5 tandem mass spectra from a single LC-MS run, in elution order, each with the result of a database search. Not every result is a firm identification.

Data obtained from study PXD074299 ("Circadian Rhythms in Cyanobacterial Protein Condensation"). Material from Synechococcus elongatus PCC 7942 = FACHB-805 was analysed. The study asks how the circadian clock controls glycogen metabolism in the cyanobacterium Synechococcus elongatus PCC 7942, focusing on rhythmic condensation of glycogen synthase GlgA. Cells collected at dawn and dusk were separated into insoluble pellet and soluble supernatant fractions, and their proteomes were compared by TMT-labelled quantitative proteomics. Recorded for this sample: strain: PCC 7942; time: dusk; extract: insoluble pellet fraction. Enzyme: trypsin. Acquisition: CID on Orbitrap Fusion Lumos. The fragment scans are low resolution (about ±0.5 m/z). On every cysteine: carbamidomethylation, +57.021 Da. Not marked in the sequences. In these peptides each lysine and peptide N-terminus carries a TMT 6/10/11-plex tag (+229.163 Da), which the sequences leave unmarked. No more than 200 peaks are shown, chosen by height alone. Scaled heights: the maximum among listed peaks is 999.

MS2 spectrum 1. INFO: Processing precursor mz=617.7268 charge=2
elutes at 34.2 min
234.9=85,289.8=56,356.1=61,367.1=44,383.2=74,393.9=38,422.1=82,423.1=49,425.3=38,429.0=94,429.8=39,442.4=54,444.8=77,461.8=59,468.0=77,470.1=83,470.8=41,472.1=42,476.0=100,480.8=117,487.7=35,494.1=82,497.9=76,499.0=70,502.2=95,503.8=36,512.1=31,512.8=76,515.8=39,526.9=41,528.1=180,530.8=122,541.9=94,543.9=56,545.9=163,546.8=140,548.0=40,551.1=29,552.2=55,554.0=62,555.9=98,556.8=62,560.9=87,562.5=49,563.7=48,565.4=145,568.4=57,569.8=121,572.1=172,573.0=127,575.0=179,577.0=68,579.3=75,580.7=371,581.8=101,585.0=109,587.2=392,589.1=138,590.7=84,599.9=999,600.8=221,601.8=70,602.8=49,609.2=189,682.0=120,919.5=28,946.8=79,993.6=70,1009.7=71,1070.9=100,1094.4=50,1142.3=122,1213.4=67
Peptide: unassigned

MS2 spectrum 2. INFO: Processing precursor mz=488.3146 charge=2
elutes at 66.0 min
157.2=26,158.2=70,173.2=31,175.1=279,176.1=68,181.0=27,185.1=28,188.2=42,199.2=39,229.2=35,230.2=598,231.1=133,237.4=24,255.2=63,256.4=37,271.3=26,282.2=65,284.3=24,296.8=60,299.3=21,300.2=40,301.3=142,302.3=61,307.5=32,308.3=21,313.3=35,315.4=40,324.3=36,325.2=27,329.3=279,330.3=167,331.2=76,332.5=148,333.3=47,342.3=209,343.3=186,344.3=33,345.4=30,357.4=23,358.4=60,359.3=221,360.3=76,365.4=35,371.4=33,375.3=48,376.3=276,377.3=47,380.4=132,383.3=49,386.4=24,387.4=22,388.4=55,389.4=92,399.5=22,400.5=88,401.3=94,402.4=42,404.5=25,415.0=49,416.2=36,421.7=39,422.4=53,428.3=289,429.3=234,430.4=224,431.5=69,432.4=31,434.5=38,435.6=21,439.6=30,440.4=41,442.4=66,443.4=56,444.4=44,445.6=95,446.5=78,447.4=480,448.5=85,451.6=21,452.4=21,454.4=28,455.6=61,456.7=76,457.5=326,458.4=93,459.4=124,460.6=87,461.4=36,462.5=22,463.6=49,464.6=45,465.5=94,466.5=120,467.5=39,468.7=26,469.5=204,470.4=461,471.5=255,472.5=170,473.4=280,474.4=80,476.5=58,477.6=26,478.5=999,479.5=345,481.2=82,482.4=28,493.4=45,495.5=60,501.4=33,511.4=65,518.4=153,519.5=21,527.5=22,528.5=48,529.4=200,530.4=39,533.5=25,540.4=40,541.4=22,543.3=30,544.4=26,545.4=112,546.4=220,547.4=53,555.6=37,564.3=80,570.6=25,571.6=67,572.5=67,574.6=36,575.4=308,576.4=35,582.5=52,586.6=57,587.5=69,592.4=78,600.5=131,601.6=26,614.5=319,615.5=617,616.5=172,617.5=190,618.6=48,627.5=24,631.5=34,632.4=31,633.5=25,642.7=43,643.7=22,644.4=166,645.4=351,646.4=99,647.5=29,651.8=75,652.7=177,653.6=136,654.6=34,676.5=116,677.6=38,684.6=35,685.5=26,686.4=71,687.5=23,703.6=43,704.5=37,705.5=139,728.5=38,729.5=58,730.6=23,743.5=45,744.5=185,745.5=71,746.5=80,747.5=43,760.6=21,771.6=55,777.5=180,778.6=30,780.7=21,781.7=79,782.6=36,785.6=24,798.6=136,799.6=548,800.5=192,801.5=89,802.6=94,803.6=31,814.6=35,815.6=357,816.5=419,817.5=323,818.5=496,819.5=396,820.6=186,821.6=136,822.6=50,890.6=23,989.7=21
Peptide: unknown

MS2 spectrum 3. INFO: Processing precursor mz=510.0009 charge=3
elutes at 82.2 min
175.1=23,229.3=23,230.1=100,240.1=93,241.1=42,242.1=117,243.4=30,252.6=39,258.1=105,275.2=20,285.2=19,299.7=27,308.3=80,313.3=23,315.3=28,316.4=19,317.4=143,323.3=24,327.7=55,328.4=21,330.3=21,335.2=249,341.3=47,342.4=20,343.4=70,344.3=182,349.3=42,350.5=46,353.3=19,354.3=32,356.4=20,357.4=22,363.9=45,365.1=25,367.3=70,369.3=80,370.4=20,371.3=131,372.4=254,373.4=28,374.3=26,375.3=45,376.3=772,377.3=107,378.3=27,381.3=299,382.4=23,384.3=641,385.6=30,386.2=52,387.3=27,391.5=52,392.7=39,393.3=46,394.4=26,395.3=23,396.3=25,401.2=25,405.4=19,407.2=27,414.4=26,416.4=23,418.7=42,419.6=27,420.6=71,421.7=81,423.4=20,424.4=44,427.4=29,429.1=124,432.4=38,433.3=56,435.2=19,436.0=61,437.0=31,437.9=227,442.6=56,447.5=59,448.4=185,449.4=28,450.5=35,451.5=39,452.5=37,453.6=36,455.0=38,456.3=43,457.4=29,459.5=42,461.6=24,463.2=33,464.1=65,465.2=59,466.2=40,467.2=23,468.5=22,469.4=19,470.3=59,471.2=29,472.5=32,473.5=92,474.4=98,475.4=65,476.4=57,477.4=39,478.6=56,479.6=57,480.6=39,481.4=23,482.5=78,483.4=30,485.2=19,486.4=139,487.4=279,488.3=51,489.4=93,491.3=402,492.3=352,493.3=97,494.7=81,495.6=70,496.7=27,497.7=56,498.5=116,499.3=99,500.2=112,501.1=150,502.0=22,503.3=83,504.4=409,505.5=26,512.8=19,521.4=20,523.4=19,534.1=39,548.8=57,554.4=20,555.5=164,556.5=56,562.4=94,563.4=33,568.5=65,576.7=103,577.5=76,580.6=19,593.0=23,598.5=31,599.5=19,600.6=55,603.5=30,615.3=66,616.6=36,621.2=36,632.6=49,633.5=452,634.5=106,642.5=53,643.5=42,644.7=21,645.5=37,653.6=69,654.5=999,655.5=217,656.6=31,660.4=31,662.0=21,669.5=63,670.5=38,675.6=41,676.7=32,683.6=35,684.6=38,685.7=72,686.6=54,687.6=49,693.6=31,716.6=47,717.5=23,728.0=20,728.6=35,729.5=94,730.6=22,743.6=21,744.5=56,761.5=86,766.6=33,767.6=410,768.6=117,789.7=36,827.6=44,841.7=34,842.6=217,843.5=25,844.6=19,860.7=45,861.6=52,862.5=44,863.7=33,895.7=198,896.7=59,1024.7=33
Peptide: LLVVLQEQK (confidence 99%)
Bond coverage: 7 of 8
Residues whose order the peaks leave open: L2-V3
Peak assignments: [(317.4, "y3++"), (343.4, "b1"), (372.4, "y4-H2O++"), (376.3, "y1"), (377.3, "y1 13C"), (381.3, "y4++"), (384.3, "b5++"), (437.9, "y5++"), (448.4, "b6++"), (487.4, "y6++ or y2-NH3"), (504.4, "y2"), (505.5, "y2 13C"), (555.5, "b3"), (556.5, "b3 13C"), (633.5, "y3"), (634.5, "y3 13C"), (654.5, "b4"), (655.5, "b4 13C"), (761.5, "y4"), (767.6, "b5"), (768.6, "b5 13C"), (895.7, "b6"), (896.7, "b6 13C"), (1024.7, "b7")]

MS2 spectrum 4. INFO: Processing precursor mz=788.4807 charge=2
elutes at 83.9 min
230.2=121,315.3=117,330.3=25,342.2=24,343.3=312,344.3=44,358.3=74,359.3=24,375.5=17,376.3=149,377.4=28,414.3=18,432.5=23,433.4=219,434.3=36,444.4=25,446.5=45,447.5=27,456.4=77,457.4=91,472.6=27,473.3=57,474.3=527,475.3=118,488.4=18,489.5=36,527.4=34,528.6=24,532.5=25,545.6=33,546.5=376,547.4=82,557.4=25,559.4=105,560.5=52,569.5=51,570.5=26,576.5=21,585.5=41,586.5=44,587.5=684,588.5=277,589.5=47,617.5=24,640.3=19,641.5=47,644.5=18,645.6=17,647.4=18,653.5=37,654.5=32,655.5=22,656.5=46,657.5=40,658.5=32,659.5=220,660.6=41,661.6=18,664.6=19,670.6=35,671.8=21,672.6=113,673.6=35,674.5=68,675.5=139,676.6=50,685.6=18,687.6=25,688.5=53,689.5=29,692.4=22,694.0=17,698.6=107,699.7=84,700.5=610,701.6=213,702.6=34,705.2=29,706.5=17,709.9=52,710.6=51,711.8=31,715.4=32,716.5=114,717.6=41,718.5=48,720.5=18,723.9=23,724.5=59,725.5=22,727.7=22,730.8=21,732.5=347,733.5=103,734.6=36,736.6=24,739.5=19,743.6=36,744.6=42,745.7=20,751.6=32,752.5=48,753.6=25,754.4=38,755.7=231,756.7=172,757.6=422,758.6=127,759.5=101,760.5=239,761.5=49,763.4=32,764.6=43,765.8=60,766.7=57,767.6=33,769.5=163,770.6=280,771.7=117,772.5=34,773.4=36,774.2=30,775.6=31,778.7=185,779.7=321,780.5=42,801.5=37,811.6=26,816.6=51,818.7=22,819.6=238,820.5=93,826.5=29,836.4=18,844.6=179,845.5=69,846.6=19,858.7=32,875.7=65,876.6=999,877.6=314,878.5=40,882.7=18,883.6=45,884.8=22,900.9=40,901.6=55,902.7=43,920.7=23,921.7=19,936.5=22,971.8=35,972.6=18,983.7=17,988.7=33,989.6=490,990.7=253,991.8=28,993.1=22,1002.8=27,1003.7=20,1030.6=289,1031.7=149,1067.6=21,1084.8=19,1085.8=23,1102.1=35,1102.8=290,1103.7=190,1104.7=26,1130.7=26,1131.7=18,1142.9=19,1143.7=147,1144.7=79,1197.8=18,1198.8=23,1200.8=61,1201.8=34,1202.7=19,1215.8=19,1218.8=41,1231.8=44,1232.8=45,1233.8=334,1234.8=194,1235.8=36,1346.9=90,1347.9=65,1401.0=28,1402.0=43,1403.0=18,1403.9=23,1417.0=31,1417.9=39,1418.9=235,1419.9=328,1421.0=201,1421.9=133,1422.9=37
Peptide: LMLLGSGELGK (confidence 99%)
Bond coverage: 10 of 10
Source protein: Formate-dependent phosphoribosylglycinamide formyltransferase (purT, Q31QP9)
Residues whose order the peaks leave open: none
Peak assignments: [(315.3, "a1"), (343.3, "b1"), (376.3, "y1"), (377.4, "y1 13C"), (433.4, "y2"), (434.3, "y2 13C"), (446.5, "a2"), (456.4, "b2-H2O"), (457.4, "b2-NH3"), (474.3, "b2"), (475.3, "b2 13C"), (546.5, "y3"), (547.4, "y3 13C"), (559.4, "a3"), (569.5, "b3-H2O"), (587.5, "b3"), (588.5, "b3 13C"), (672.6, "a4"), (675.5, "y4"), (676.6, "y4 13C"), (700.5, "b4"), (701.6, "b4 13C"), (715.4, "y5-NH3"), (732.5, "y5"), (733.5, "y5 13C"), (757.6, "b5"), (758.6, "b5 13C"), (779.7, "precursor-H2O++"), (801.5, "y6-H2O"), (819.6, "y6"), (820.5, "y6 13C"), (844.6, "b6"), (845.5, "b6 13C"), (876.6, "y7"), (877.6, "y7 13C"), (883.6, "b7-H2O"), (884.8, "b7-H2O 13C"), (901.6, "b7"), (989.6, "y8"), (990.7, "y8 13C"), (1030.6, "b8"), (1031.7, "b8 13C"), (1102.8, "y9"), (1103.7, "y9 13C"), (1143.7, "b9"), (1144.7, "b9 13C"), (1200.8, "b10"), (1201.8, "b10 13C"), (1233.8, "y10"), (1234.8, "y10 13C")]

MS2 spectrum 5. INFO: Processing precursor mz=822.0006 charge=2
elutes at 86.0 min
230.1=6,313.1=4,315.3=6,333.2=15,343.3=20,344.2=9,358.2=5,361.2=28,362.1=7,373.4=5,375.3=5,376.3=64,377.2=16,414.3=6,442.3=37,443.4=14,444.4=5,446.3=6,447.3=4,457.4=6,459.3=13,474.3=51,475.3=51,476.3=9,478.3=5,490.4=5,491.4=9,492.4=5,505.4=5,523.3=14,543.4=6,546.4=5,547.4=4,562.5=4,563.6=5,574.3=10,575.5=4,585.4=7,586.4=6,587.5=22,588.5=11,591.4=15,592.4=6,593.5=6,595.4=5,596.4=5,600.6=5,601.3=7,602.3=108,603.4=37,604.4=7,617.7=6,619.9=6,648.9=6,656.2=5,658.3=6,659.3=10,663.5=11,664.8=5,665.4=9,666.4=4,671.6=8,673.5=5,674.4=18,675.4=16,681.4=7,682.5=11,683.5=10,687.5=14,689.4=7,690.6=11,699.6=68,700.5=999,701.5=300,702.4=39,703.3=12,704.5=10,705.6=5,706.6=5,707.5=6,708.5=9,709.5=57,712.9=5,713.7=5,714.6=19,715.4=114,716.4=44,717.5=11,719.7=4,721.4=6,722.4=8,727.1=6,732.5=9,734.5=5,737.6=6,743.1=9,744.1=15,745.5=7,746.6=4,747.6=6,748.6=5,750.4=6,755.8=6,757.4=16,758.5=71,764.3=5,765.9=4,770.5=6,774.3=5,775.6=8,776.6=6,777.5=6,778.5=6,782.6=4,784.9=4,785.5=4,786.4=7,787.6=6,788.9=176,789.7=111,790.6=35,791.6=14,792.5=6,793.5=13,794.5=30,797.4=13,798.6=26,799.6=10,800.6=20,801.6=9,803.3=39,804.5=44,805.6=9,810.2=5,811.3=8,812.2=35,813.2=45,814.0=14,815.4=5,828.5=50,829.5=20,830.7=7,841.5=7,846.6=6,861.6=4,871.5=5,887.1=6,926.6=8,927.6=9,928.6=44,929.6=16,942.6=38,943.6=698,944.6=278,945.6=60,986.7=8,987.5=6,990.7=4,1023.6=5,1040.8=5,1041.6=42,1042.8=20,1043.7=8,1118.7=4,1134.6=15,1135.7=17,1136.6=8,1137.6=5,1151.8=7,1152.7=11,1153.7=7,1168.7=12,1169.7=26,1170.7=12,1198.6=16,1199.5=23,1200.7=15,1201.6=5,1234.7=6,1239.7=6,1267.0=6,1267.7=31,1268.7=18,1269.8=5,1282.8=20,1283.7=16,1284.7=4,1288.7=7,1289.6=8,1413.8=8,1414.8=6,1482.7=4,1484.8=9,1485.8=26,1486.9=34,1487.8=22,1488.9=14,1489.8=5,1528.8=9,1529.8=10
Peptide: MLQLLDPQVK (confidence 99%)
Bond coverage: 9 of 9
Residues whose order the peaks leave open: none
Peak assignments: [(361.2, "b1"), (362.1, "b1 13C"), (376.3, "y1"), (377.2, "y1 13C"), (474.3, "b2"), (475.3, "y2"), (476.3, "y2 13C"), (602.3, "b3"), (603.4, "y3"), (604.4, "y3 13C"), (700.5, "y4"), (701.5, "y4 13C"), (715.4, "b4"), (716.4, "b4 13C"), (828.5, "b5"), (829.5, "b5 13C"), (928.6, "y6"), (929.6, "y6 13C"), (943.6, "b6"), (944.6, "b6 13C"), (1041.6, "y7"), (1042.8, "y7 13C"), (1169.7, "y8"), (1170.7, "y8 13C"), (1267.7, "b9"), (1268.7, "b9 13C"), (1282.8, "y9"), (1283.7, "y9 13C")]